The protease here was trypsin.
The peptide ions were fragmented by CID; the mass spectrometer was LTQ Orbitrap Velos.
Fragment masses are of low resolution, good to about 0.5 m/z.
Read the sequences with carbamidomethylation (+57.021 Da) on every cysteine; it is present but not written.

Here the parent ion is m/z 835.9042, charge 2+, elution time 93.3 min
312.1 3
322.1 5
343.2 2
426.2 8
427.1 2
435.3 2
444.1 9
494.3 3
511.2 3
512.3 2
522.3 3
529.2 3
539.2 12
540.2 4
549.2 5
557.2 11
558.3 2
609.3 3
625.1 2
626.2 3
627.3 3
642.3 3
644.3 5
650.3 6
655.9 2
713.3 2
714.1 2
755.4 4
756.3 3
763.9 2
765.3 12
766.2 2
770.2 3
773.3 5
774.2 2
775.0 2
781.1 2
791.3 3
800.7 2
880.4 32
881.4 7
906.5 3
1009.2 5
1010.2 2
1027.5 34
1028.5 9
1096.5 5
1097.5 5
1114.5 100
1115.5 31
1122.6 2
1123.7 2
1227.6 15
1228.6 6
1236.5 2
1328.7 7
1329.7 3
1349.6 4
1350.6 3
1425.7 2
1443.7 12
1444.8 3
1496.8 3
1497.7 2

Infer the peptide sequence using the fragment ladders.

With a charge of 2+, the precursor at m/z 835.9042 amounts to 1669.794 Da as a neutral molecule.

Series: y; read from: C-terminus; start: water plus a proton (19.018):
y2 322.1: +303.1 = a gap that could be F + R, or M(+15.99) + R
y3 435.3: +113.2 = L/I
y4 549.2: +113.9 = N
y5 650.3: +101.1 = T
y6 765.3: +115.0 = D
y7 880.4: +115.1 = D
y8 1027.5: +147.1 = F
y9 1114.5: +87.0 = S
y10 1227.6: +113.1 = L/I
y11 1328.7: +101.1 = T
y12 1443.7: +115.0 = D
Spacing between the final y ion and MH+: 227.1 = a gap that could be A + R, or K/Q + V, or L/I + N

b ladder, read from the N-terminal end, beginning with a proton (1.007):
b? 343.2: +342.2 = a gap that could be R + W
b? 444.1: +100.9 = T
b? 557.2: +113.1 = L/I
b? 644.3: +87.1 = S
b? 791.3: +147.0 = F
b? 906.5: +115.2 = D
b? 1122.6: +216.1 = a gap that could be D + T, or E + S
b? 1236.5: +113.9 = N
b? 1349.6: +113.1 = L/I
b? 1496.8: +147.2 = F
What remains between the final b ion and the whole peptide (MH+, less water)? 156.0 = R

Combined: [227.1]DTLSFDDTNLFR. These steps give only the mass of each gap. Read L as L or I.

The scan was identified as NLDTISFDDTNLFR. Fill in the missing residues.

227.1 = NL (calculated 227.127)
The whole peptide comes to 1669.795 Da, against 1669.794 measured.

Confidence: 99%
Peaks accounted for: y2 at 322.1, y3 at 435.3, y4 at 549.2, y5 at 650.3, y6 at 765.3, y7 at 880.4, y8 at 1027.5, y9 at 1114.5, y10 at 1227.6, y11 at 1328.7, y12 at 1443.7, b3 at 343.2, b4 at 444.1, b5 at 557.2, b6 at 644.3, b7 at 791.3, b8 at 906.5, b10 at 1122.6, b11 at 1236.5, b12 at 1349.6, b13 at 1496.8, y9-18 at 1096.5, y12-18 at 1425.7, b4-18 at 426.2, b5-18 at 539.2, b6-18 at 626.2, b7-18 at 773.3, a5 at 529.2, b5+i at 558.3, y6+i at 766.2, b7-18+i at 774.2, y7+i at 881.4, y8+i at 1028.5, y9+i at 1115.5, y10+i at 1228.6, y11+i at 1329.7, b12+i at 1350.6, y12+i at 1444.8, b13+i at 1497.7